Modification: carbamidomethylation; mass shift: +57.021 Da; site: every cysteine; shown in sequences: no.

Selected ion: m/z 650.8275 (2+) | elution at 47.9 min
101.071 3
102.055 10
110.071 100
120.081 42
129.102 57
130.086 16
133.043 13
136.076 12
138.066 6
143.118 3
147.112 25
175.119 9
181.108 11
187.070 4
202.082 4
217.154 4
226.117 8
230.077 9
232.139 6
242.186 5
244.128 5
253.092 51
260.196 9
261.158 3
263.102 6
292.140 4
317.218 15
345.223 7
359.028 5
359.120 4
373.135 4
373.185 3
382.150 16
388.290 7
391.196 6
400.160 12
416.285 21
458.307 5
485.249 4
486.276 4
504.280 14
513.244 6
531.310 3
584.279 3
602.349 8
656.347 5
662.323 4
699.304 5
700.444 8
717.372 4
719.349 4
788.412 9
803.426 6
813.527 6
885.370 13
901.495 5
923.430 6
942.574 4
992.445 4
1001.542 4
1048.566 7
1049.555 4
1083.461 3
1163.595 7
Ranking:
  HDFIADADVGLK: 99%
PTMs: none
Monoisotopic mass: 1299.6459 Da
Precursor mass error: -4.2 ppm
Backbone bonds with an ion: 11 of 11
Species: Homo sapiens
Neutral mass: 1299.640 Da
Order not fixed by the main ion series: none
Ions assigned:
imm. H: 110.071
imm. F: 120.081
y1-H2O: 129.102
y1-NH3: 130.086
y1: 147.112
internal AD: 187.070
y2-H2O: 242.186
b2: 253.092
y2: 260.196
internal FI: 261.158
internal DF: 263.102
y3: 317.218
internal ADAD: 373.135
b3-H2O: 382.150
b3: 400.160
y4: 416.285
a4: 485.249
b4: 513.244
y5: 531.310
b5: 584.279
y6: 602.349
b6: 699.304
y7: 717.372
y8: 788.412
b8: 885.370
y9: 901.495
y10: 1048.566
y11: 1163.595

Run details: The sample was prepared from Homo sapiens. The sample: clinical group: rheumatoid arthritis; material: CD4+ T cells; treatment: tocilizumab; time: 4 months; method: LC-MS/MS Q Exactive. Precursor fragmentation: HCD.